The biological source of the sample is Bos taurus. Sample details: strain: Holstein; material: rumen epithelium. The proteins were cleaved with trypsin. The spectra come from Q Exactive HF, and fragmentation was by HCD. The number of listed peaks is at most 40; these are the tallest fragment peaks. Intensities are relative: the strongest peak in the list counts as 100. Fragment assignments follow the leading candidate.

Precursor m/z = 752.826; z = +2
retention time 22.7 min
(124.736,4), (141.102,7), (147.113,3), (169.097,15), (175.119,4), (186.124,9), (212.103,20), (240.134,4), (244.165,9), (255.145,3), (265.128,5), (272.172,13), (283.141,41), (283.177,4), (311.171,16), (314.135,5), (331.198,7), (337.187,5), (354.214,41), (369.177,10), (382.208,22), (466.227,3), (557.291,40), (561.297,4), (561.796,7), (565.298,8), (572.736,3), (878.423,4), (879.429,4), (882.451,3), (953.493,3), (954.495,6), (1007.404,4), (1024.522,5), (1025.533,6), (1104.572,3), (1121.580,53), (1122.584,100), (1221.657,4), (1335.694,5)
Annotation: y1 (175.119) | y9²⁺ (572.736) | y8 (1007.404)
Putative IDs:
1. VFNHNDMDDLER (90%)
Elemental formula: C62H93N19O23S
Theoretical neutral mass: 1503.6412 Da
Backbone bonds with an ion: 3 of 11
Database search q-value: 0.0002
From protein: Serine palmitoyltransferase 1 (SPTLC1, Q3MHG1)
Residues: 208-219
Precursor neutral mass: 1503.637 Da
Order taken from the database: V1-N3, N5-E11
Probable second peptide in the scan: APNVPAAEPVPESPK, charge 2, m/z 751.90; its peaks: y1 (147.113) | b2 (169.097) | y2 (244.165) | b3 (283.141) | y3 (331.198) | b4 (382.208) | y5 (557.291) | y8 (882.451) | y9 (953.493) | y11 (1121.580)